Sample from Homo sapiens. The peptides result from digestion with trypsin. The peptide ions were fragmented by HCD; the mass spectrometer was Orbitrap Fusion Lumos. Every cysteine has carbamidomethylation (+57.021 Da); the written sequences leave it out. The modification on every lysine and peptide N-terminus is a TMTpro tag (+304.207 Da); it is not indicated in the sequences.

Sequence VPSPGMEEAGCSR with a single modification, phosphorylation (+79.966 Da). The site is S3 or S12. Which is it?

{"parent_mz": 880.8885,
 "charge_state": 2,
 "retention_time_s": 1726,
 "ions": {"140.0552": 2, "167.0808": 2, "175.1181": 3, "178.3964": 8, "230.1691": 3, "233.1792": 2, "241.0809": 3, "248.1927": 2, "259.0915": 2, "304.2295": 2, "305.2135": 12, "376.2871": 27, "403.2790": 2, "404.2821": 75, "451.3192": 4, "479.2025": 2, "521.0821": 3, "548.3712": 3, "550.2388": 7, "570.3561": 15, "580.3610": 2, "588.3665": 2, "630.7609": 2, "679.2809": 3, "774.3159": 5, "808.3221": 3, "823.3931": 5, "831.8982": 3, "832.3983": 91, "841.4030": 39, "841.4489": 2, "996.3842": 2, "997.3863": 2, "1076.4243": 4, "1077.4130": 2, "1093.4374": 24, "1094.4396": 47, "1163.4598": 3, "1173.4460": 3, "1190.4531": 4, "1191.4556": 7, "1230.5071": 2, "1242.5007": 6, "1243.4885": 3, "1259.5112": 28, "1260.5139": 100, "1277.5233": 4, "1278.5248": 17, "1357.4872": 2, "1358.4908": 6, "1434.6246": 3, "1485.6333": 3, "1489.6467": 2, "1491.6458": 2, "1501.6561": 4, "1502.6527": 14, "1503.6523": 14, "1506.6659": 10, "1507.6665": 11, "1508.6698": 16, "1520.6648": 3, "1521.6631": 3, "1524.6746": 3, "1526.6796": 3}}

The site that agrees with y5 at 550.2388, y6 at 679.2809 and y10 at 1093.4374 is S3 and not S12. The modification sits at S3, so the peptide is VPS(ph)PGMEEAGCSR.

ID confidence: 99%
Fragment ions: {"175.1181": "y1", "305.2135": "whole tag", "376.2871": "a1", "404.2821": "b1", "479.2025": "y4", "550.2388": "y5", "570.3561": "b3-H3PO4", "679.2809": "y6", "808.3221": "y7", "831.8982": "prec-H3PO4^2+", "996.3842": "y9", "1093.4374": "y10", "1259.5112": "y12-H3PO4", "1357.4872": "y12"}